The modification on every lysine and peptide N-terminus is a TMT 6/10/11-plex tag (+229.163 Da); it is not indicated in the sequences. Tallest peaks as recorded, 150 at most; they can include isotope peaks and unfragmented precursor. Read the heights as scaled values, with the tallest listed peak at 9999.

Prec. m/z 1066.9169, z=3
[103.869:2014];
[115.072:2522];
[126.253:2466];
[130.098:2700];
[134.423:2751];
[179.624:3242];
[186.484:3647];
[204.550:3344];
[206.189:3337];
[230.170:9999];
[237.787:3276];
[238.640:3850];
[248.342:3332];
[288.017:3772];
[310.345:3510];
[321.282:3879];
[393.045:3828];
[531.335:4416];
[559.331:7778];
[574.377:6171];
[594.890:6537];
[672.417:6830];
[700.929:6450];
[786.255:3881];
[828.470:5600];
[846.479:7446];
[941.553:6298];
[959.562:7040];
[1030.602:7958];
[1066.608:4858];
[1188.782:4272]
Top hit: SLELSSLAGPGEEPSDPDSLGKPTK
P(correct): 90%
Modified residues: only the fixed ones
Molecular formula: C131[13C]12H235N30[15N]3O48
Theoretical neutral mass: 3197.7276 Da
Intensity explained: 59%
Cleavages seen: 8 of 24
Source protein: phosphatidylinositol-3,5-bisphosphate 3-phosphatase (MTMR3, A0A8P0NEG2)
Position in protein: 658-682
Taxon: Canis lupus
Precursor neutral mass: 3197.729 Da
Residues the ladder does not order: S1-E3, G9-D16, P17-D18, S19-K22, P23-K25
What each peak is: 574.38 -> y3, 1188.78 -> y7, 594.89 -> y7^2+, 700.93 -> y9^2+, 559.33 -> b3, 672.42 -> b4, 846.48 -> b6, 959.56 -> b7, 1030.60 -> b8, 828.47 -> b6-H2O, 941.55 -> b7-H2O, 531.34 -> a3, 230.17 -> cleaved tag

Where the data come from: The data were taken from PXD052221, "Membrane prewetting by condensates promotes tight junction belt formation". Species: Canis lupus familiaris. Conditions of this sample: strain: MDCK-II. Protein digestion was performed with trypsin. Data were collected on Orbitrap Fusion Lumos.